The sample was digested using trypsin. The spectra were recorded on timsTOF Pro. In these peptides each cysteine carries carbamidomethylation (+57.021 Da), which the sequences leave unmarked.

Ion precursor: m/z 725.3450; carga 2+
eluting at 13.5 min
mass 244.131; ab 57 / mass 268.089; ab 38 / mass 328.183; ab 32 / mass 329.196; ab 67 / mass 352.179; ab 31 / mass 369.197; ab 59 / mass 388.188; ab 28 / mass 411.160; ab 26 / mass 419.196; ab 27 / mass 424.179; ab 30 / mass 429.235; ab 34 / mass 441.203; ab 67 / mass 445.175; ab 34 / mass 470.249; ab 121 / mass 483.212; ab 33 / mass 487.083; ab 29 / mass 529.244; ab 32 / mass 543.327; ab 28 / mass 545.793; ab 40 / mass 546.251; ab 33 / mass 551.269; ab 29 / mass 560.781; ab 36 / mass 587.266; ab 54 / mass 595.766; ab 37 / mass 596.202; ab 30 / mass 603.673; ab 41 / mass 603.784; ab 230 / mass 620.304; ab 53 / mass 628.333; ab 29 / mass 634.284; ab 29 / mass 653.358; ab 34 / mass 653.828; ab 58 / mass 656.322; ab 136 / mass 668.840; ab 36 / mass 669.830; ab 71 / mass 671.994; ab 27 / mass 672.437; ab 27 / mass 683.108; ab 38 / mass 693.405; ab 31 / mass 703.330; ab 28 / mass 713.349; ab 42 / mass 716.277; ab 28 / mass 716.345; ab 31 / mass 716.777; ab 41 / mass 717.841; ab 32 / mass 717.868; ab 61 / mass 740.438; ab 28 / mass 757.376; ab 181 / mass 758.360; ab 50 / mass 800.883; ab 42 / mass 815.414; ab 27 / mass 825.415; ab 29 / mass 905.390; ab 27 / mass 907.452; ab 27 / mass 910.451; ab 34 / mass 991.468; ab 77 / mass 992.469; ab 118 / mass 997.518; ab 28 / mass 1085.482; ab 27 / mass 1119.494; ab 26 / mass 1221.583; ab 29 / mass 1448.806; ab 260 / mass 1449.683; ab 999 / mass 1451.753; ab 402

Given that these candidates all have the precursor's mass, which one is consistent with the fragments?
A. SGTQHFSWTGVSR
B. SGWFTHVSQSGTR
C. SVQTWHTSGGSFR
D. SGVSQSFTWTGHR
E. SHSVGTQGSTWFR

Answer: D

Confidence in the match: 0.99
Fragment assignments: 244.131 b3 | 352.179 y3-NH3 | 369.197 y3 | 441.203 b5-H2O | 470.249 y4 | 546.251 b6 | 551.269 y9-H2O++ | 603.784 y10++ | 656.322 y5 | 716.345 precursor-H2O++ | 757.376 y6 | 991.468 y8 | 1449.683 precursor